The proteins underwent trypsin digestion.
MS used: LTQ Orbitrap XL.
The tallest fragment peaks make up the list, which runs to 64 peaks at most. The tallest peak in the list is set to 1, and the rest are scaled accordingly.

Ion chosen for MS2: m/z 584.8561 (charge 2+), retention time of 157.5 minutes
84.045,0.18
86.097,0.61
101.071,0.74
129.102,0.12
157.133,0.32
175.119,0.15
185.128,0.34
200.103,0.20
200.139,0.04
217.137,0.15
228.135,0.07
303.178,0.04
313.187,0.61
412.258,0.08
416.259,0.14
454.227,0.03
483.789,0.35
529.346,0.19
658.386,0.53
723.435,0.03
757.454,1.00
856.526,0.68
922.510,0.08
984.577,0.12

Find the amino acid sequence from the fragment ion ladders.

The 2+ precursor at m/z 584.8561 corresponds to a neutral mass of 1167.698 Da.

y series, read from the C-terminus, starting from water plus a proton (19.018):
y1 175.119: +156.101 = R
y2 303.178: +128.059 = Q
y3 416.259: +113.081 = L/I
y4 529.346: +113.087 = L/I
y5 658.386: +129.040 = E
y6 757.454: +99.068 = V
y7 856.526: +99.072 = V
y8 984.577: +128.051 = Q
From: last y ion; to: whole peptide (MH+); difference: 184.13 = a gap, perhaps A + L/I

Stepping through the b ions from the N-terminus, beginning from a proton (1.007):
b2 185.128: +184.121 = a gap, perhaps A + L/I
b3 313.187: +128.059 = Q
b4 412.258: +99.071 = V

These singly charged ions give only part of the sequence: {184.121}QVVELLQR. Each L may be isoleucine.

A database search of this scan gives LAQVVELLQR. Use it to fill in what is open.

184.121: LA, 184.121 by calculation
The peptide's calculated mass is 1167.698 Da.

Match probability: 99%
Marked peaks: 84.045 -> Imm-E-H2O, 86.097 -> Imm-L/I, 101.071 -> Imm-Q, 157.133 -> a2, 175.119 -> y1, 185.128 -> b2, 200.103 -> internal AQ, 200.139 -> internal QV-CO, 228.135 -> internal QV, 303.178 -> y2, 313.187 -> b3, 412.258 -> b4, 416.259 -> y3, 483.789 -> y8-H2O++, 529.346 -> y4, 658.386 -> y5, 757.454 -> y6, 856.526 -> y7, 984.577 -> y8